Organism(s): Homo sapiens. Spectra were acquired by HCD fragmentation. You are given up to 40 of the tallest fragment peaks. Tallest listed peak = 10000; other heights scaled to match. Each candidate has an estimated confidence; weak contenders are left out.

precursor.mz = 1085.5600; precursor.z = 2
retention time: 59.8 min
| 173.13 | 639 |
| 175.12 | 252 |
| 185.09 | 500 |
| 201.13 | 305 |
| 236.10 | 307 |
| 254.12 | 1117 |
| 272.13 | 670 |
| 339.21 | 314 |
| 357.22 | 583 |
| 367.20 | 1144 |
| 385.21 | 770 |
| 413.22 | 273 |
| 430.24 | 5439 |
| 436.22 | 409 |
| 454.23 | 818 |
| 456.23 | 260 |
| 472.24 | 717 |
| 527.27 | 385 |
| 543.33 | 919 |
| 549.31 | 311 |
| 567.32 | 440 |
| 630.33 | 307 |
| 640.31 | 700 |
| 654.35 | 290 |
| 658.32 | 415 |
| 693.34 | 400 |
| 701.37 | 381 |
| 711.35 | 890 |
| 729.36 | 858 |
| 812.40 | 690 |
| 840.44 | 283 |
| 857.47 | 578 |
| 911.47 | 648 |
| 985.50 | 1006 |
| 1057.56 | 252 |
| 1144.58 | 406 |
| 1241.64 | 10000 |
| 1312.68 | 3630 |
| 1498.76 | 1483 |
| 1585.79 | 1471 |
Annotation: 173.13 [a2], 175.12 [y1], 185.09 [int. PS], 201.13 [b2], 254.12 [int. PSS-H2O], 272.13 [int. PSS], 357.22 [a4], 367.20 [b4-H2O], 385.21 [b4], 413.22 [y4-NH3], 430.24 [y4], 454.23 [b5-H2O], 472.24 [b5], 543.33 [y5], 567.32 [b6-H2O], 654.35 [b7-H2O], 658.32 [int. PSSLSW], 840.44 [b8-H2O], 857.47 [y7], 911.47 [b9-H2O], 985.50 [y18++], 1057.56 [y9], 1144.58 [y10], 1241.64 [y11], 1312.68 [y12], 1498.76 [y13], 1585.79 [y14]
Putative peptide: TVPSSLSWAPSAEQWLPGTR [high, 99%]
PTMs: none | Formula: C98H148N26O30 | Precursor error: +9.2 ppm | Share of listed intensity explained: 85% | Bond coverage: 13 of 19 | Source protein: Tectonin beta-propeller repeat-containing protein 2 (TECPR2, O15040) | Position in protein: 649-668 | Protein's organism: Homo sapiens | Measured neutral mass: 2169.105 Da | Order not shown by the fragments: T1-V2, P3-S4, A12-E13, Q14-W15, P17-T19